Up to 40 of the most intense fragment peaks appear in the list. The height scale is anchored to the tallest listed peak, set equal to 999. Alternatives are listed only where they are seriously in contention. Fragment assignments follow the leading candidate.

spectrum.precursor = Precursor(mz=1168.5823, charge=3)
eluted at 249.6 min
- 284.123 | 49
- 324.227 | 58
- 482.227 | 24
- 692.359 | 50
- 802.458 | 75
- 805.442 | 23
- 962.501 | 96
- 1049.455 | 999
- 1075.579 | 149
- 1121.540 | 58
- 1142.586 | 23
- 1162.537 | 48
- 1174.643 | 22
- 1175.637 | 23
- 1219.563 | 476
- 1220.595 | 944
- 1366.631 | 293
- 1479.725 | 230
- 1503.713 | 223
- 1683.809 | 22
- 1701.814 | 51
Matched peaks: y9 at 1049.455; b11 at 1220.595; y11 at 1219.563; y12 at 1366.631; y13 at 1479.725; b14 at 1503.713; int PLI at 324.227; b10 at 1121.540; b16 at 1701.814; b7 at 692.359; int PGE at 284.123; y10 at 1162.537; int PGEPT at 482.227; y21^2 at 1142.586; b16-18 at 1683.809
Sequence: IAAIEGHWENVPGEPTPLILFGIPDMEAETTR [fairly high, 90%]
PTMs: none
Elemental formula: C158H243N39O49S
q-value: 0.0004
Residues whose order the peaks leave open: I1-H7, W8-N10, P12-E14, P15-T16, P17-I19, P24-R32

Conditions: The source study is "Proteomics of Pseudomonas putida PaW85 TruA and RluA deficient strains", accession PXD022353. The sample analysed here came from Pseudomonas putida KT2440. Conditions of this sample: strain: PaW85 (KT2440 isogenic); material: whole cells; genotype: truA deletion; medium: M9 glucose + casamino acids; time: mid-log phase. The peptides come from proteins digested with trypsin. Mass spectrometer used: LTQ Orbitrap XL.